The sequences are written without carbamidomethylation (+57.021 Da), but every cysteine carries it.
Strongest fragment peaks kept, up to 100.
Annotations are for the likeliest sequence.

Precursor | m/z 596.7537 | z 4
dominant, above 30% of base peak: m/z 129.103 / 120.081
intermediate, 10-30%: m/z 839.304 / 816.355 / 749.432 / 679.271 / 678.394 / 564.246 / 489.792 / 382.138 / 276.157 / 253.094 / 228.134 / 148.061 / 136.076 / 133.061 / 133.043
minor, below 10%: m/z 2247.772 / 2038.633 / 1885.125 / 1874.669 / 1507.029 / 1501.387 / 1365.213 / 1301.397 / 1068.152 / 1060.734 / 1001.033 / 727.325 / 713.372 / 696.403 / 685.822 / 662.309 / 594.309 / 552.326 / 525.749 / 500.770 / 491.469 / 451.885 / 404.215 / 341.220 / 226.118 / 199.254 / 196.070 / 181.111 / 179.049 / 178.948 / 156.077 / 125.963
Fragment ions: y(1) at 148.061, y(2) at 276.157, y(4) at 404.215, y(5) at 564.246, y(6) at 679.271, y(7) at 839.304, b(2) at 253.094, b(3) at 382.138, b(7) at 816.355, imm. F at 120.081, imm. C(cam) at 133.043, imm. Y at 136.076
Proposed sequence: DHEISYAKYGSFFCDCGAKE
Match confidence: fairly confident
Competing matches: -
Formula: C104H146N26O35S2 | Explained intensity: 39% | Backbone bonds with an ion: 9 of 19 | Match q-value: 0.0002 | Observed mass: 2382.986 Da | Order not fixed by the main ion series: D1-H2, I4-A7, K8-F13, G17-A18

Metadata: Proteolytic enzyme: Asp-N. The measurements used Orbitrap Exploris 480 as the mass spectrometer and HCD for fragmentation.